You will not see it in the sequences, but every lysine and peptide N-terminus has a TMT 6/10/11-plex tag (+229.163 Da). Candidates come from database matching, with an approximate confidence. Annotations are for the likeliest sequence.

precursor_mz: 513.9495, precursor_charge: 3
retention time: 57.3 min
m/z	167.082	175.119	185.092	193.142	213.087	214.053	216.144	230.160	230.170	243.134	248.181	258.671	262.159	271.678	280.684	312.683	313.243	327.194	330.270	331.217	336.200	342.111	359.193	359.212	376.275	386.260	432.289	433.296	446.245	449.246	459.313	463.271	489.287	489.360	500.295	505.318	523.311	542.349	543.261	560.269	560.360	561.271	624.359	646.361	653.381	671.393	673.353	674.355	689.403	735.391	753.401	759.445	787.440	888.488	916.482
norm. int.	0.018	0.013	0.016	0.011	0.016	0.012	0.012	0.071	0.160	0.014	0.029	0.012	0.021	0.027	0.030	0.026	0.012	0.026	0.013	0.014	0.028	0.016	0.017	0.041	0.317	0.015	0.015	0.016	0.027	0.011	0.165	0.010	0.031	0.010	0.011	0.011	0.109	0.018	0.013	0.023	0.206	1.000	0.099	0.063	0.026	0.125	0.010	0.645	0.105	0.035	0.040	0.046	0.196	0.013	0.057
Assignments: b3 (561.271); b4 (674.355); y1 (376.275); y3-CH4SO (560.360); b5 (787.440); y2-CH4SO (459.313); intact tag (230.170); y2 (523.311); y4-CH4SO (689.403); y3 (624.359); y2-CH4SO²⁺ (230.160); a4 (646.361); b6 (916.482); a5 (759.445); b1 (359.212); y4 (753.401); y4-H2O (735.391); y3-CH4SO²⁺ (280.684); b2 (446.245); y3²⁺ (312.683); y6³⁺ (327.194); y2²⁺ (262.159); int LE (243.134); a1 (331.217); a6 (888.488); b3-H2O (543.261)
What it could be:
  ESDLLETM[Oxidation]K (0.99)
PTMs: oxidation on M8; Elemental formula: C60[13C]8H116N12[15N]2O23S; Theoretical neutral mass: 1538.8268 Da; Precursor mass error: -0.1 ppm; Backbone bonds with an ion: 8 of 8; Taxon: Drosophila melanogaster; Precursor neutral mass: 1538.827 Da; Stretches of unproven order: none

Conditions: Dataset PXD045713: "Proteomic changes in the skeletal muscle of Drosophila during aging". Sample organism: Drosophila melanogaster. Sample conditions: run type: fraction series; strain: w1118; material: thorax (skeletal muscle), male; mixed conditions: age 1 week and 8 weeks; fraction: 8. Proteins were proteolysed with trypsin. Data were collected with HCD fragmentation on Orbitrap Fusion.